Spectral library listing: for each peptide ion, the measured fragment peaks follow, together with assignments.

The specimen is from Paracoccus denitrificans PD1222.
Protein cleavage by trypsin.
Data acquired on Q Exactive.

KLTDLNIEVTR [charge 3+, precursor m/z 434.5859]
102.056 <27> imm E
104.053 <8>
110.072 <25>
120.081 <32>
129.102 <48>
130.066 <6>
130.086 <6>
136.076 <41>
143.118 <38>
147.113 <11>
169.134 <7>
171.113 <9>
175.119 <73> y1
183.113 <18> int. VT-H2O
201.123 <9> int. VT
215.139 <10> int. LT
228.135 <6> int. LN
229.117 <6> int. DL
242.186 <7> b2
259.141 <8> y2-NH3
274.186 <19>
276.168 <34> y2
283.146 <10>
311.140 <6>
312.158 <7>
348.120 <31>
358.670 <6>
375.235 <100> y3
377.229 <8>
458.259 <34> b4
486.269 <21> y4-H2O
504.278 <92> y4
559.319 <11>
568.278 <6>
571.346 <21> b5
617.362 <26> y5
668.362 <21> b6-NH3
685.386 <20> b6
686.374 <8>
697.314 <10>
Confidence: very strong